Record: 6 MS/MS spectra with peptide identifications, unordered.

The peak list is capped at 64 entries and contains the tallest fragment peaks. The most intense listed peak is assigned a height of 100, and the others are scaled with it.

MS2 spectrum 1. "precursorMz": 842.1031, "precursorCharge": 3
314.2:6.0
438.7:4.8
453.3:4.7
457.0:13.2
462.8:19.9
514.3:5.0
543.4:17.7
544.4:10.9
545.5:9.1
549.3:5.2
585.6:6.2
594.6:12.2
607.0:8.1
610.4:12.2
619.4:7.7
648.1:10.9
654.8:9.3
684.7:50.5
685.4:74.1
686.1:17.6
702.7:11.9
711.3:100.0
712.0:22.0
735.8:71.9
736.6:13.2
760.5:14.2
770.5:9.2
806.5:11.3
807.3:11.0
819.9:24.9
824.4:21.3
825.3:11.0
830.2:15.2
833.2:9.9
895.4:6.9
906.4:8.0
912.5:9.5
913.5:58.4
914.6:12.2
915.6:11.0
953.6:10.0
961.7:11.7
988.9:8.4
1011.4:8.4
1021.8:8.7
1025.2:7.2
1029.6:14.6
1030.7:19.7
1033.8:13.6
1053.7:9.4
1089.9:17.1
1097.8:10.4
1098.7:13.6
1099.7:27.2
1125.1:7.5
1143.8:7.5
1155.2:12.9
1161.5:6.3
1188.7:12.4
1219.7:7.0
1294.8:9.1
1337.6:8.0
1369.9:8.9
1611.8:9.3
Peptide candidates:
* VEVGEAVGTIAAQSIGEPGTQLTMR(+10), strong, 90%
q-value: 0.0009
Annotation:
314.2:6.0 (unassigned)
438.7:4.8 (unassigned)
453.3:4.7 (unassigned)
457.0:13.2 (unassigned)
462.8:19.9 (unassigned)
514.3:5.0 (b5)
543.4:17.7 (unassigned)
544.4:10.9 (unassigned)
545.5:9.1 (unassigned)
549.3:5.2 (b12++)
585.6:6.2 (b6)
594.6:12.2 (unassigned)
607.0:8.1 (y11++)
610.4:12.2 (unassigned)
619.4:7.7 (unassigned)
648.1:10.9 (b14-H2O++)
654.8:9.3 (unassigned)
684.7:50.5 (b7)
685.4:74.1 (unassigned)
686.1:17.6 (unassigned)
702.7:11.9 (unassigned)
711.3:100.0 (unassigned)
712.0:22.0 (unassigned)
735.8:71.9 (unassigned)
736.6:13.2 (unassigned)
760.5:14.2 (unassigned)
770.5:9.2 (unassigned)
806.5:11.3 (b17++)
807.3:11.0 (unassigned)
819.9:24.9 (unassigned)
824.4:21.3 (unassigned)
825.3:11.0 (unassigned)
830.2:15.2 (unassigned)
833.2:9.9 (y16-H2O++)
895.4:6.9 (unassigned)
906.4:8.0 (unassigned)
912.5:9.5 (unassigned)
913.5:58.4 (y8)
914.6:12.2 (y8 13C)
915.6:11.0 (unassigned)
953.6:10.0 (unassigned)
961.7:11.7 (y19-H2O++)
988.9:8.4 (unassigned)
1011.4:8.4 (unassigned)
1021.8:8.7 (unassigned)
1025.2:7.2 (unassigned)
1029.6:14.6 (unassigned)
1030.7:19.7 (unassigned)
1033.8:13.6 (unassigned)
1053.7:9.4 (unassigned)
1089.9:17.1 (unassigned)
1097.8:10.4 (b12)
1098.7:13.6 (unassigned)
1099.7:27.2 (y10)
1125.1:7.5 (unassigned)
1143.8:7.5 (unassigned)
1155.2:12.9 (unassigned)
1161.5:6.3 (unassigned)
1188.7:12.4 (unassigned)
1219.7:7.0 (unassigned)
1294.8:9.1 (b14-H2O)
1337.6:8.0 (unassigned)
1369.9:8.9 (unassigned)
1611.8:9.3 (b17)

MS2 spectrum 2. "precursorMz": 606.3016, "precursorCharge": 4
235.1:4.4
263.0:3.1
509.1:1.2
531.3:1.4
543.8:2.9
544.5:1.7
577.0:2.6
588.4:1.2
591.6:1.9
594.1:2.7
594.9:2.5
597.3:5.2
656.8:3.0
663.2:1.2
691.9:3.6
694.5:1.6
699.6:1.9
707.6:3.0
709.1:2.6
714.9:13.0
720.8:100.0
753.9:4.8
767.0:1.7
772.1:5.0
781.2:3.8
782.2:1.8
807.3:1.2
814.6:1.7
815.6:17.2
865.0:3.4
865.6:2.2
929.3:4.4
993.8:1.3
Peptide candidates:
* YVSSEQVSEEEINHER(+10)EVLK(+8), strong, 90%
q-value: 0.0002
From protein: Elongation factor Ts (tsf, A6QGF7)
Organism: Staphylococcus aureus
Annotation:
235.1:4.4 (a2)
263.0:3.1 (b2)
509.1:1.2 (unassigned)
531.3:1.4 (unassigned)
543.8:2.9 (unassigned)
544.5:1.7 (unassigned)
577.0:2.6 (y14+++)
588.4:1.2 (unassigned)
591.6:1.9 (unassigned)
594.1:2.7 (unassigned)
594.9:2.5 (unassigned)
597.3:5.2 (unassigned)
656.8:3.0 (unassigned)
663.2:1.2 (unassigned)
691.9:3.6 (y17+++)
694.5:1.6 (unassigned)
699.6:1.9 (unassigned)
707.6:3.0 (y11++)
709.1:2.6 (unassigned)
714.9:13.0 (y18-H2O+++)
720.8:100.0 (y18+++)
753.9:4.8 (y19+++)
767.0:1.7 (unassigned)
772.1:5.0 (y12++)
781.2:3.8 (unassigned)
782.2:1.8 (unassigned)
807.3:1.2 (unassigned)
814.6:1.7 (unassigned)
815.6:17.2 (y13++)
865.0:3.4 (y14++)
865.6:2.2 (unassigned)
929.3:4.4 (y15++)
993.8:1.3 (unassigned)

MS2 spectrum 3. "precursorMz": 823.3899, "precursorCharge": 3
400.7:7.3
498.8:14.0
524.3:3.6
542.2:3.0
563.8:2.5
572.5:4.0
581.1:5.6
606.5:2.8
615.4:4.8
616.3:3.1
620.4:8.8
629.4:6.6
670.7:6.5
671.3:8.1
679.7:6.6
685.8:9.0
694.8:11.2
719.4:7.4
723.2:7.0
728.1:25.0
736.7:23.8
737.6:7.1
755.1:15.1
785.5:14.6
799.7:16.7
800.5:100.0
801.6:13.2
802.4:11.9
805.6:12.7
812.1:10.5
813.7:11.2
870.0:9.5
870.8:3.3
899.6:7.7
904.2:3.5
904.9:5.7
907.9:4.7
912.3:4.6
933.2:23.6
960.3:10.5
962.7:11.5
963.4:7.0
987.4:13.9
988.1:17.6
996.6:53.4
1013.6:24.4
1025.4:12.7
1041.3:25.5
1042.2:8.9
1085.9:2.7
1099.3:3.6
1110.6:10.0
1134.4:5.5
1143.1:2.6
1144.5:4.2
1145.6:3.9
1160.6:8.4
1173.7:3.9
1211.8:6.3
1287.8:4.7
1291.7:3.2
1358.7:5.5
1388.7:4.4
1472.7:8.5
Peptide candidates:
* FGHNEMDEPSITNPVPYQNIR(+10), strong, 90%
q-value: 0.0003
From protein: 2-oxoglutarate dehydrogenase E1 component (odhA, A6QGW6)
Organism: Staphylococcus aureus
Annotation:
400.7:7.3 (y6++)
498.8:14.0 (y8++)
524.3:3.6 (unassigned)
542.2:3.0 (unassigned)
563.8:2.5 (b10-H2O++)
572.5:4.0 (unassigned)
581.1:5.6 (unassigned)
606.5:2.8 (y10++)
615.4:4.8 (unassigned)
616.3:3.1 (unassigned)
620.4:8.8 (b11-H2O++)
629.4:6.6 (b11++)
670.7:6.5 (unassigned)
671.3:8.1 (unassigned)
679.7:6.6 (b12++)
685.8:9.0 (unassigned)
694.8:11.2 (unassigned)
719.4:7.4 (unassigned)
723.2:7.0 (unassigned)
728.1:25.0 (b13-H2O++)
736.7:23.8 (b13++)
737.6:7.1 (unassigned)
755.1:15.1 (y13++)
785.5:14.6 (b14++)
799.7:16.7 (unassigned)
800.5:100.0 (y6)
801.6:13.2 (y6 13C)
802.4:11.9 (unassigned)
805.6:12.7 (unassigned)
812.1:10.5 (unassigned)
813.7:11.2 (unassigned)
870.0:9.5 (unassigned)
870.8:3.3 (unassigned)
899.6:7.7 (y7)
904.2:3.5 (unassigned)
904.9:5.7 (unassigned)
907.9:4.7 (unassigned)
912.3:4.6 (unassigned)
933.2:23.6 (unassigned)
960.3:10.5 (b8)
962.7:11.5 (unassigned)
963.4:7.0 (unassigned)
987.4:13.9 (unassigned)
988.1:17.6 (unassigned)
996.6:53.4 (y8)
1013.6:24.4 (unassigned)
1025.4:12.7 (unassigned)
1041.3:25.5 (unassigned)
1042.2:8.9 (unassigned)
1085.9:2.7 (unassigned)
1099.3:3.6 (unassigned)
1110.6:10.0 (y9)
1134.4:5.5 (unassigned)
1143.1:2.6 (unassigned)
1144.5:4.2 (b10)
1145.6:3.9 (unassigned)
1160.6:8.4 (unassigned)
1173.7:3.9 (unassigned)
1211.8:6.3 (y10)
1287.8:4.7 (unassigned)
1291.7:3.2 (unassigned)
1358.7:5.5 (b12)
1388.7:4.4 (unassigned)
1472.7:8.5 (b13)

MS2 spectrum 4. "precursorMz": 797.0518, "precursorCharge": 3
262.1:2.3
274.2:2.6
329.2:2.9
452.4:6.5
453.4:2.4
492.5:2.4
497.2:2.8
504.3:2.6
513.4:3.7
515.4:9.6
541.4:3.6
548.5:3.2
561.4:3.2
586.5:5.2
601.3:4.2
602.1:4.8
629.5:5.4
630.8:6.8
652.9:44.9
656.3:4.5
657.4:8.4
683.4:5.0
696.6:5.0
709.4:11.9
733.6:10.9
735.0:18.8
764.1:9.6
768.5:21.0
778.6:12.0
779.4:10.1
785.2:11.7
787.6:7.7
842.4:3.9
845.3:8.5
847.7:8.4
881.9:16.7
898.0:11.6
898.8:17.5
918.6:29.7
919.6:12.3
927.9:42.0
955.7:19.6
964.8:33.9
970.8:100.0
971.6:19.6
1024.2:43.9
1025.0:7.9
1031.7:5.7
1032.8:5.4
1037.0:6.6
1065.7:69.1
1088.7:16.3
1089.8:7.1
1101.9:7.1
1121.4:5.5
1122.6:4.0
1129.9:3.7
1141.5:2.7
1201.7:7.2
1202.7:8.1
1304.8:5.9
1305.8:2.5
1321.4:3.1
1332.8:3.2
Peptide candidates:
* MQGYDTLYLPGMDHAGIATQAK(+8), strong, 90%
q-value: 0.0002
From protein: Valine--tRNA ligase (valS, A6QHJ8)
Organism: Staphylococcus aureus
Annotation:
262.1:2.3 (unassigned)
274.2:2.6 (unassigned)
329.2:2.9 (unassigned)
452.4:6.5 (unassigned)
453.4:2.4 (unassigned)
492.5:2.4 (unassigned)
497.2:2.8 (unassigned)
504.3:2.6 (unassigned)
513.4:3.7 (unassigned)
515.4:9.6 (unassigned)
541.4:3.6 (unassigned)
548.5:3.2 (unassigned)
561.4:3.2 (unassigned)
586.5:5.2 (unassigned)
601.3:4.2 (unassigned)
602.1:4.8 (unassigned)
629.5:5.4 (unassigned)
630.8:6.8 (unassigned)
652.9:44.9 (y13++)
656.3:4.5 (unassigned)
657.4:8.4 (unassigned)
683.4:5.0 (unassigned)
696.6:5.0 (y7)
709.4:11.9 (y14++)
733.6:10.9 (unassigned)
735.0:18.8 (unassigned)
764.1:9.6 (unassigned)
768.5:21.0 (unassigned)
778.6:12.0 (unassigned)
779.4:10.1 (unassigned)
785.2:11.7 (unassigned)
787.6:7.7 (unassigned)
842.4:3.9 (unassigned)
845.3:8.5 (unassigned)
847.7:8.4 (y16++ or b15++)
881.9:16.7 (unassigned)
898.0:11.6 (y17++)
898.8:17.5 (unassigned)
918.6:29.7 (unassigned)
919.6:12.3 (unassigned)
927.9:42.0 (unassigned)
955.7:19.6 (y18++)
964.8:33.9 (unassigned)
970.8:100.0 (unassigned)
971.6:19.6 (unassigned)
1024.2:43.9 (unassigned)
1025.0:7.9 (unassigned)
1031.7:5.7 (unassigned)
1032.8:5.4 (unassigned)
1037.0:6.6 (y19++)
1065.7:69.1 (y20++)
1088.7:16.3 (unassigned)
1089.8:7.1 (unassigned)
1101.9:7.1 (unassigned)
1121.4:5.5 (unassigned)
1122.6:4.0 (unassigned)
1129.9:3.7 (y21++)
1141.5:2.7 (unassigned)
1201.7:7.2 (unassigned)
1202.7:8.1 (unassigned)
1304.8:5.9 (y13)
1305.8:2.5 (y13 13C)
1321.4:3.1 (unassigned)
1332.8:3.2 (unassigned)

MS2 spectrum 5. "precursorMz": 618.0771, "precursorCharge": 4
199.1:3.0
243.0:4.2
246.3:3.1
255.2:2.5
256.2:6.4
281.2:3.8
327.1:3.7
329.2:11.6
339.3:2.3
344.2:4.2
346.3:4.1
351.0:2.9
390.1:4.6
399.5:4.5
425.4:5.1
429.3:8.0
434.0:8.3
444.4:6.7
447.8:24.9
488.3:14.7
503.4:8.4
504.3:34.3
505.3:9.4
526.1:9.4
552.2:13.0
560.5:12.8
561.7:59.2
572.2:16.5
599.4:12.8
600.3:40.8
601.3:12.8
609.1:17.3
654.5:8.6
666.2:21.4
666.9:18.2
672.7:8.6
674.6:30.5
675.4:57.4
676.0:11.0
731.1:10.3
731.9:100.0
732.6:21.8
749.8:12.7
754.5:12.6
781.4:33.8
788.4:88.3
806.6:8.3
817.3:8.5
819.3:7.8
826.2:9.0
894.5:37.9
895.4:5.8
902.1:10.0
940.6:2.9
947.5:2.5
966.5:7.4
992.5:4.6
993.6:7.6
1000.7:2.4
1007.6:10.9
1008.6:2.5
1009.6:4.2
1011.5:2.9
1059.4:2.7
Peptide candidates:
* AHPDVFNILLQVLDDGHLTDTK(+8), very strong, 99%
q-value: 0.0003
From protein: ATP-dependent Clp protease ATP-binding subunit ClpC (clpC, Q99W78)
Organism: Staphylococcus aureus
Annotation:
199.1:3.0 (unassigned)
243.0:4.2 (unassigned)
246.3:3.1 (unassigned)
255.2:2.5 (unassigned)
256.2:6.4 (y2)
281.2:3.8 (unassigned)
327.1:3.7 (unassigned)
329.2:11.6 (unassigned)
339.3:2.3 (unassigned)
344.2:4.2 (unassigned)
346.3:4.1 (unassigned)
351.0:2.9 (unassigned)
390.1:4.6 (unassigned)
399.5:4.5 (unassigned)
425.4:5.1 (unassigned)
429.3:8.0 (unassigned)
434.0:8.3 (unassigned)
444.4:6.7 (unassigned)
447.8:24.9 (b8++ or y8++)
488.3:14.7 (y13+++)
503.4:8.4 (unassigned)
504.3:34.3 (b9++)
505.3:9.4 (unassigned)
526.1:9.4 (y14+++)
552.2:13.0 (unassigned)
560.5:12.8 (unassigned)
561.7:59.2 (y10++)
572.2:16.5 (unassigned)
599.4:12.8 (unassigned)
600.3:40.8 (unassigned)
601.3:12.8 (unassigned)
609.1:17.3 (unassigned)
654.5:8.6 (unassigned)
666.2:21.4 (unassigned)
666.9:18.2 (unassigned)
672.7:8.6 (unassigned)
674.6:30.5 (b12++)
675.4:57.4 (y12++)
676.0:11.0 (unassigned)
731.1:10.3 (b13++)
731.9:100.0 (y13++)
732.6:21.8 (unassigned)
749.8:12.7 (unassigned)
754.5:12.6 (y20+++)
781.4:33.8 (b7)
788.4:88.3 (y14++ or b14++)
806.6:8.3 (unassigned)
817.3:8.5 (unassigned)
819.3:7.8 (unassigned)
826.2:9.0 (unassigned)
894.5:37.9 (y8 or b8)
895.4:5.8 (unassigned)
902.1:10.0 (y16++)
940.6:2.9 (unassigned)
947.5:2.5 (unassigned)
966.5:7.4 (unassigned)
992.5:4.6 (y9-NH3)
993.6:7.6 (unassigned)
1000.7:2.4 (unassigned)
1007.6:10.9 (b9)
1008.6:2.5 (b9 13C)
1009.6:4.2 (y9)
1011.5:2.9 (unassigned)
1059.4:2.7 (unassigned)

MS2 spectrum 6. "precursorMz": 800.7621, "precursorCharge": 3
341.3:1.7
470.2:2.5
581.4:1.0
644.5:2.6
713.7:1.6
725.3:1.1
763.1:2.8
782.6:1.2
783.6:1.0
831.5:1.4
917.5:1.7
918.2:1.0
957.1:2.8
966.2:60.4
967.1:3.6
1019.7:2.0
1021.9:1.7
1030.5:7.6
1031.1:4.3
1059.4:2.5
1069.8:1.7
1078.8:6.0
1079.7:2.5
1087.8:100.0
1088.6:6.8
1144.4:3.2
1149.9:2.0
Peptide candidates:
* IINEPTAAALAYGLDK(+8)TDK(+8)DEK(+8), strong, 90%
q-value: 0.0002
From protein: Chaperone protein DnaK (dnaK, A6QHC3)
Organism: Staphylococcus aureus
Annotation:
341.3:1.7 (unassigned)
470.2:2.5 (b4)
581.4:1.0 (unassigned)
644.5:2.6 (y18+++)
713.7:1.6 (unassigned)
725.3:1.1 (unassigned)
763.1:2.8 (y21+++)
782.6:1.2 (unassigned)
783.6:1.0 (unassigned)
831.5:1.4 (unassigned)
917.5:1.7 (unassigned)
918.2:1.0 (unassigned)
957.1:2.8 (y18-H2O++)
966.2:60.4 (y18++)
967.1:3.6 (unassigned)
1019.7:2.0 (unassigned)
1021.9:1.7 (unassigned)
1030.5:7.6 (y19++)
1031.1:4.3 (unassigned)
1059.4:2.5 (b20++)
1069.8:1.7 (unassigned)
1078.8:6.0 (unassigned)
1079.7:2.5 (unassigned)
1087.8:100.0 (y20++)
1088.6:6.8 (unassigned)
1144.4:3.2 (y21++)
1149.9:2.0 (unassigned)

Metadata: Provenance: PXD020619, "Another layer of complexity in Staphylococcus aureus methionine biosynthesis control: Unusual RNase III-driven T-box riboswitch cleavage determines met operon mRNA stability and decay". Organism: Staphylococcus aureus subsp. aureus str. Newman. Protease for the digest: trypsin. Fragments were measured at unit resolution, so match them within 0.5 m/z.